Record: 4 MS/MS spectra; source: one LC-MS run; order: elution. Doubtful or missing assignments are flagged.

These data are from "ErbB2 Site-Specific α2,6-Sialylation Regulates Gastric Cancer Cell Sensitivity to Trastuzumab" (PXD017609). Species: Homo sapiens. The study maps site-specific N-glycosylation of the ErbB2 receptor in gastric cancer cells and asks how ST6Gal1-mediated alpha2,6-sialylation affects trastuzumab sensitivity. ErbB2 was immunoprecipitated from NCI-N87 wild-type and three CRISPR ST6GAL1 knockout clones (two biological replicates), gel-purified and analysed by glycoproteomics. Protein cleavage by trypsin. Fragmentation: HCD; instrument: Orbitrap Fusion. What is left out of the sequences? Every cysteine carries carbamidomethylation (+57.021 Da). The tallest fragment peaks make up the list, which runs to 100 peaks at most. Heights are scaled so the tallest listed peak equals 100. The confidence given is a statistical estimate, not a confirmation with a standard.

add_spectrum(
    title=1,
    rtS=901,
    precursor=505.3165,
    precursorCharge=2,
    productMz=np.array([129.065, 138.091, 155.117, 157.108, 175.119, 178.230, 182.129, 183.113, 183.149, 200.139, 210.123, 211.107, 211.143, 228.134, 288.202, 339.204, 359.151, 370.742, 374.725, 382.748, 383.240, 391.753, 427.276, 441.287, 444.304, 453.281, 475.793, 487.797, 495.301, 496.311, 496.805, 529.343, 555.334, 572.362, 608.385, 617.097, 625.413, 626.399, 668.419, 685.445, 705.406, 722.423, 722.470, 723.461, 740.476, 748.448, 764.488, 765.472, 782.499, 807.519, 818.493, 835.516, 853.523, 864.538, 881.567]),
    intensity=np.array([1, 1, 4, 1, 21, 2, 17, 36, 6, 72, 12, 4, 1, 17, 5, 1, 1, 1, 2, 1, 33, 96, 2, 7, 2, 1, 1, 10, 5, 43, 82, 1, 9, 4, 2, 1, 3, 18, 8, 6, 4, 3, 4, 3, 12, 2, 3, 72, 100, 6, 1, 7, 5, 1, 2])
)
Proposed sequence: QVPLQRLR (prob. 98%)
Formula: C44H80N16O11 | Theoretical neutral mass: 1008.6192 Da | Intensity explained: 82% | From protein: Receptor tyrosine-protein kinase erbB-2 (ERBB2, P04626) | Species: Homo sapiens | Neutral mass: 1008.618 Da | Stretches of unproven order: none
Assignments: y_1-H2O 157.108 | y_1 175.119 | int. PL-CO 183.149 | a_2 200.139 | b_2-H2O 210.123 | b_2-NH3 211.107 | int. PL 211.143 | b_2 228.134 | y_2 288.202 | int. PLQ 339.204 | y_6-NH3^2+ 383.240 | y_6^2+ 391.753 | y_3-NH3 427.276 | y_7^2+ 441.287 | y_3 444.304 | int. PLQR 495.301 | parent-H2O^2+ 496.311 | parent-NH3^2+ 496.805 | y_4-NH3 555.334 | y_4 572.362 | int. PLQRL 608.385 | y_5-NH3 668.419 | y_5 685.445 | b_6-NH3 705.406 | y_6-NH3 765.472 | y_6 782.499 | a_7 807.519 | b_7-NH3 818.493 | b_7 835.516 | y_7-NH3 864.538 | y_7 881.567

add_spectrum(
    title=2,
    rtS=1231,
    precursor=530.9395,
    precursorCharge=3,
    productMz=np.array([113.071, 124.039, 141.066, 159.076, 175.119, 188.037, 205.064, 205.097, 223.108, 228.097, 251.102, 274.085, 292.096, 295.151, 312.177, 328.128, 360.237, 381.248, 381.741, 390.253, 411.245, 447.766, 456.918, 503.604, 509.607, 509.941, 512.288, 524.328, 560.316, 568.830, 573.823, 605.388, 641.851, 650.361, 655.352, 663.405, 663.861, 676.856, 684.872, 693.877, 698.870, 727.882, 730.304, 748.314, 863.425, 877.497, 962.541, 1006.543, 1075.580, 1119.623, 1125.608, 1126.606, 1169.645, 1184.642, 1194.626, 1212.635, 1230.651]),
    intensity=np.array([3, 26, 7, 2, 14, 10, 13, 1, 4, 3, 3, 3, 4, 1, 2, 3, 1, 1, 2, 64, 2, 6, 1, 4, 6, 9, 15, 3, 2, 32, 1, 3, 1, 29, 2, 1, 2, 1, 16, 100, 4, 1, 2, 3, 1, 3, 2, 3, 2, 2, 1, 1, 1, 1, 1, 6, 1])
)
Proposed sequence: GM[Oxidation]SYLEDVRLVHR (prob. 99%)
Formula: C68H111N21O21S | Theoretical neutral mass: 1589.7984 Da | Intensity explained: 80% | From protein: Receptor tyrosine-protein kinase erbB-2 (ERBB2, P04626) | Species: Homo sapiens | Neutral mass: 1589.797 Da | Stretches of unproven order: G1-M2, V8-R9
Assignments: b_2-CH4SO 141.066 | y_1 175.119 | b_2 205.064 | int. SY-CO 223.108 | b_3-CH4SO 228.097 | int. SY 251.102 | b_3-H2O 274.085 | b_3 292.096 | y_2-NH3 295.151 | y_2 312.177 | y_6-NH3^2+ 381.741 | y_6^2+ 390.253 | y_3 411.245 | y_7^2+ 447.766 | parent-CH4SO^3+ 509.607 | parent-CH4SO^3+ isotope 509.941 | y_8^2+ 512.288 | y_4 524.328 | y_9-NH3^2+ 560.316 | y_9^2+ 568.830 | y_10-NH3^2+ 641.851 | y_10^2+ 650.361 | y_5-NH3 663.405 | y_11-H2O^2+ 684.872 | y_11^2+ 693.877 | b_7-CH4SO 748.314 | y_7-NH3 877.497 | y_8-NH3 1006.543 | y_9-NH3 1119.623

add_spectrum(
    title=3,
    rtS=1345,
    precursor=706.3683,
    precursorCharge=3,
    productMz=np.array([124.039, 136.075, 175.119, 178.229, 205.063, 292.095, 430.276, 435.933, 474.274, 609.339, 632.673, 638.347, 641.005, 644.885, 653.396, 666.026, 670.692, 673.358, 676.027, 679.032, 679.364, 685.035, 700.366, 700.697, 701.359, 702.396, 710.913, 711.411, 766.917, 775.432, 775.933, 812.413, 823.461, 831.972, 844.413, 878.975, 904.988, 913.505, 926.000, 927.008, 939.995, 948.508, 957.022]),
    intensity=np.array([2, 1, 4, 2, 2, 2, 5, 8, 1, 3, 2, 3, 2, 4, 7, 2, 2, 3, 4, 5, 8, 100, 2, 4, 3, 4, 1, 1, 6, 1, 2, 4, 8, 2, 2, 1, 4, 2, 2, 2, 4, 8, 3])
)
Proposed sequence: GM[Oxidation]SYLEDVRLVHRDLAAR (prob. 90%)
Formula: C90H149N29O28S | Theoretical neutral mass: 2116.0848 Da | Intensity explained: 77% | From protein: Receptor tyrosine-protein kinase erbB-2 (ERBB2, P04626) | Species: Homo sapiens | Neutral mass: 2116.083 Da | Stretches of unproven order: G1-M2, V8-D14, L15-A17
Assignments: Imm-Y 136.075 | y_1 175.119 | b_2 205.063 | b_3 292.095 | y_4 430.276 | y_15^3+ 609.339 | y_16^3+ 638.347 | y_11-NH3^2+ 644.885 | y_11^2+ 653.396 | parent-CH4SO^3+ 685.035 | parent-H2O^3+ 700.366 | parent-NH3^3+ 700.697 | y_12-NH3^2+ 702.396 | y_12^2+ 710.913 | y_12^2+ isotope 711.411 | y_13-NH3^2+ 766.917 | y_13^2+ 775.432 | y_13^2+ isotope 775.933 | y_14-NH3^2+ 823.461 | y_14^2+ 831.972 | b_14^2+ 844.413 | y_15-NH3^2+ 904.988 | y_15^2+ 913.505 | y_16-NH3^2+ 948.508 | y_16^2+ 957.022

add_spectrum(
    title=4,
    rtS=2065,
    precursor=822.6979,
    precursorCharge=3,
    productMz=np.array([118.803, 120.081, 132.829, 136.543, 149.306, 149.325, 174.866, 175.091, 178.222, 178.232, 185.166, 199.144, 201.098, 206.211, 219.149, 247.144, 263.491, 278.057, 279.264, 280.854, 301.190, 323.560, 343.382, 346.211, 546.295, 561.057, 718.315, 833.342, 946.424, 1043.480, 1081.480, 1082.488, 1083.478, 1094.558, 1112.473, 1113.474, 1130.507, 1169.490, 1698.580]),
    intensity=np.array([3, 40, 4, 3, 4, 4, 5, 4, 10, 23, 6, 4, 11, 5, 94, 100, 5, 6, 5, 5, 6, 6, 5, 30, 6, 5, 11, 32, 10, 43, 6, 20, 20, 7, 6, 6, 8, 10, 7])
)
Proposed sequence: no peptide assigned
Neutral mass: 2465.072 Da